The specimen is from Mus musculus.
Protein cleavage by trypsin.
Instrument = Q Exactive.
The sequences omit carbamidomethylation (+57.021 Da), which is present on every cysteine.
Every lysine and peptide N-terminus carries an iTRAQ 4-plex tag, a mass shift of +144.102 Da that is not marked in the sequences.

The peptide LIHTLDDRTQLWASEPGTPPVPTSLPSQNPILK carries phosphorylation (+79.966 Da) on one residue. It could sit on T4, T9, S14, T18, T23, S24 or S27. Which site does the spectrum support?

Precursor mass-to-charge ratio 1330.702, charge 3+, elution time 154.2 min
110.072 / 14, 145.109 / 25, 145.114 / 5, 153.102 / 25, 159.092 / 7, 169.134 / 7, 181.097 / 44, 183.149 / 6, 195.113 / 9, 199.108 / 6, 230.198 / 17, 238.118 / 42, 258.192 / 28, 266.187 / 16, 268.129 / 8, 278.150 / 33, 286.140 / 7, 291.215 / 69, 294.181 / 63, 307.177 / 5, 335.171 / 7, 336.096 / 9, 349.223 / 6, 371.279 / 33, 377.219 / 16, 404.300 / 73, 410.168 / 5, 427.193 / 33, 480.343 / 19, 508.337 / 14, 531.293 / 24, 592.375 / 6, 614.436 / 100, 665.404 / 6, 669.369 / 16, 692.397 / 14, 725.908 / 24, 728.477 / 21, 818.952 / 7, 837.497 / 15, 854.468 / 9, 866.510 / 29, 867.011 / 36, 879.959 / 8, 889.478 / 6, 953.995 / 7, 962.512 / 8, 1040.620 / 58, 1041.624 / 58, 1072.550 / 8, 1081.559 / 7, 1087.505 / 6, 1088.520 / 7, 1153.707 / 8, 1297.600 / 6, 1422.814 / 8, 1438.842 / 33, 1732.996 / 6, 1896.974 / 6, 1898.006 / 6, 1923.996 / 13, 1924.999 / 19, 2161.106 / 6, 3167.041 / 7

The modified site is T18, giving LIHTLDDRTQLWASEPGT[Phospho]PPVPTSLPSQNPILK. On the basis of b15++ at 962.512 and b15 at 1923.996, the site that fits is T18, not S14. A modification at T18 accounts for y15++ at 866.510 and y12 at 1438.842, whereas one at T23 does not. The modification must be on T18, not on S24, to fit y15++ at 866.510 and y12 at 1438.842.

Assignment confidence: almost certain
Annotated peaks:
614.436  y4
404.300  y2
291.215  y1
294.181  internal PPV
1041.624  y8 isotope
1040.620  y8
181.097  internal PT-H2O
867.011  y15++ isotope
1438.842  y12
371.279  b2
427.193  internal PSQN
866.510  y15++
258.192  b1
145.109  intact tag
725.908  b11++
728.477  y5
480.343  a3
1924.999  b15 isotope
230.198  a1
669.369  b10++
837.497  b6
508.337  b3
110.072  H immonium
1923.996  b15
336.096  internal PGT[Phospho]
195.113  internal PP
854.468  b13++
962.512  b15++
268.129  internal PTS-H2O
1153.707  y9
953.995  b15-NH3++
286.140  internal PTS
159.092  W immonium
818.952  b12++
199.108  internal PT
889.478  b14-NH3++
2161.106  b18-H3PO4